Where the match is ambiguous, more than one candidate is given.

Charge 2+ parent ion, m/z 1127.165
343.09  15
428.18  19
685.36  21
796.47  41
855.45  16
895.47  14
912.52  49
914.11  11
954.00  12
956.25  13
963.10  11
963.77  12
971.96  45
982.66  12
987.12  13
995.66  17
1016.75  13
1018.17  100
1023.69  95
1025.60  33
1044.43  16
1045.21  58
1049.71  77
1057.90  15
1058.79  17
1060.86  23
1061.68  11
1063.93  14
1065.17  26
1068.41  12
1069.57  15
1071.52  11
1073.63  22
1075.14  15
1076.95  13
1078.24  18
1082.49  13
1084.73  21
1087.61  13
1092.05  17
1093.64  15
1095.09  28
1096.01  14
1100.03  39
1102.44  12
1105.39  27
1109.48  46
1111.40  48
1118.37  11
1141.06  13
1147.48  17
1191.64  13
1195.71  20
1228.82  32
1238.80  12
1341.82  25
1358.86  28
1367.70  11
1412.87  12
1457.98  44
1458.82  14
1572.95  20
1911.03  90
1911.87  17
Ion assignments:
y4	428.18
y7	685.36
y9	855.45
y10	912.52
y11	1025.60
y12	1195.71
y13	1358.86
y14	1457.98
y15	1572.95
y18	1911.03
y18(2+)	956.25
b5	796.47
b8	1228.82
b9	1341.82
b6 or y10-NH3	895.47
prec-H2O(2+)	1118.37
y14 13C	1458.82
y18 13C	1911.87
Candidates, best first:
- [+229.1629]-LPLQDVYK[+42.0106]IGGIGTVPVGR	99%
Modified residues: a TMT 6/10/11-plex tag on the N-terminus and acetylation on K8 | Chemical formula: C101[13C]4H174N25[15N]O28 | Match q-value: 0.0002

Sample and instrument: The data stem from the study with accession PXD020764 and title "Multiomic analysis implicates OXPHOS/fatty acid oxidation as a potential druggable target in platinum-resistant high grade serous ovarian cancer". Sample source (organism): Homo sapiens. The sample: material: cells; health: high grade serous ovarian cancer; extract: acetyl-lysine peptide enrichment (acetylome); multiplexed conditions: cell line pairs (platinum-sensitive and resistant), carboplatin 8 h, 24 h or vehicle, plus bridge channel. The protease used was trypsin. Precursors were fragmented using CID; instrument: Orbitrap Fusion. The fragment scans are low resolution (about ±0.5 m/z).